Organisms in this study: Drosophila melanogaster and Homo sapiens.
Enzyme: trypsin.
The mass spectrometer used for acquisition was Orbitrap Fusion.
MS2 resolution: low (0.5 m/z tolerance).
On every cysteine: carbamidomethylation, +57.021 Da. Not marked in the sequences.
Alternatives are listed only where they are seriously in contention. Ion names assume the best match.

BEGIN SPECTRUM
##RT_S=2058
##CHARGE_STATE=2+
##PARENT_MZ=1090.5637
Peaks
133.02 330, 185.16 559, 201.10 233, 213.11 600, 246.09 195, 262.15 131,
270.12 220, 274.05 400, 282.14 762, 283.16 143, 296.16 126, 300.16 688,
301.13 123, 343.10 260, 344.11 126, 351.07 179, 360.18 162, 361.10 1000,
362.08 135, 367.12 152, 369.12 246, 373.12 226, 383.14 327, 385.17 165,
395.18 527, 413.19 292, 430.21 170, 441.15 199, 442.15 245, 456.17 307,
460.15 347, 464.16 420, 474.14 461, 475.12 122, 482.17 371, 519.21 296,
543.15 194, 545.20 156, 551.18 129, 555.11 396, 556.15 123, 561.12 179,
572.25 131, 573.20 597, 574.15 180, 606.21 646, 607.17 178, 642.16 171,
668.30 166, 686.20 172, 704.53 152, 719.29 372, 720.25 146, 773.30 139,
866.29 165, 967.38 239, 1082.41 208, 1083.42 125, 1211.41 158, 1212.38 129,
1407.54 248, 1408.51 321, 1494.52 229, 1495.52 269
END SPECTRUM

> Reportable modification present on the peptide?
Negative.

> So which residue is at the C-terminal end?
K (lysine).

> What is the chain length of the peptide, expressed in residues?
The peptide has 20 residues.

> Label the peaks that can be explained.
a2 = 185.16 | b2 = 213.11 | y2 = 262.15 | b3-H2O = 282.14 | b3 = 300.16 | a4 = 385.17 | b4-H2O = 395.18 | b4 = 413.19 | y5 = 519.21 | a5 = 545.20 | b5 = 573.20 | b5 isotope = 574.15 | y6 = 606.21 | y6 isotope = 607.17 | b6-H2O = 668.30 | b6 = 686.20 | y13++ = 704.53 | y7 = 719.29 | y7 isotope = 720.25 | b7 = 773.30 | y8 = 866.29 | y9 = 967.38 | y10 = 1082.41 | y10 isotope = 1083.42 | y11 = 1211.41 | y11 isotope = 1212.38 | y13 = 1407.54 | y14 = 1494.52

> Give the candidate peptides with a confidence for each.
* VISLCISPVEDTFLSGSLDK [0.99]